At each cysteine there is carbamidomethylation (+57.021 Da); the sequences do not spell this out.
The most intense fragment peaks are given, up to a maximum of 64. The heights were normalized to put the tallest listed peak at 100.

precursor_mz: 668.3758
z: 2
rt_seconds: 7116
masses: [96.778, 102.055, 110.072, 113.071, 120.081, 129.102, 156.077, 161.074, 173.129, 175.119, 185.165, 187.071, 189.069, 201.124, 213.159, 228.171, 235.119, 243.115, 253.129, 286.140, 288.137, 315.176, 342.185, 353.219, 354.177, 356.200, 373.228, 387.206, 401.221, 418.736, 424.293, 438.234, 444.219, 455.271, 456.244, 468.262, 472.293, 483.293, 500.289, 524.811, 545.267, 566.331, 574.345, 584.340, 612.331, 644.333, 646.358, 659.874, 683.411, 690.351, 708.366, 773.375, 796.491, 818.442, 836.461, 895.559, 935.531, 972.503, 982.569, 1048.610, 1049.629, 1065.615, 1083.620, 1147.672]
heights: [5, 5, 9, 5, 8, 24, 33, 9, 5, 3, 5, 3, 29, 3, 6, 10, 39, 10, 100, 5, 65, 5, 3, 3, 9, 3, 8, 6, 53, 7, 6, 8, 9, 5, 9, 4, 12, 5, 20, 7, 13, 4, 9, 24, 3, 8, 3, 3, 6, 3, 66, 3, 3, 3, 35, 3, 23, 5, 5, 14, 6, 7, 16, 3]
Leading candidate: GMVLVKPGSITPH (prob. 0.99)
Chemical formula: C60H102N16O16S; Monoisotopic mass: 1334.7380 Da; Precursor error: -0.7 ppm; Intensity explained: 75%; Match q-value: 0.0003; Precursor neutral mass: 1334.737 Da; Cleavage: one end was not made by the enzyme; Order not shown by the fragments: G1-M2, P7-I10
Peak identities: 156.077 [y1]; 253.129 [y2]; 354.177 [y3]; 708.366 [y7]; 836.461 [y8]; 418.736 [y8^2]; 935.531 [y9]; 1048.610 [y10]; 524.811 [y10^2]; 1147.672 [y11]; 574.345 [y11^2]; 189.069 [b2]; 288.137 [b3]; 401.221 [b4]; 500.289 [b5]; 982.569 [b10]; 1083.620 [b11]; 235.119 [y2-18]; 690.351 [y7-18]; 1065.615 [b11-18]; 161.074 [a2]; 373.228 [a4]; 472.293 [a5]; 173.129 [int SI-28]; 185.165 [int VL-28]; 201.124 [int SI]; 213.159 [int VL]; 228.171 [int VK]; 456.244 [int PGSIT]; 110.072 [immonium H]

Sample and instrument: Recorded for this sample: organism: Synechococcus; treatment: cyanophage infection. The proteins underwent trypsin digestion. Run on Q Exactive, fragmented with HCD.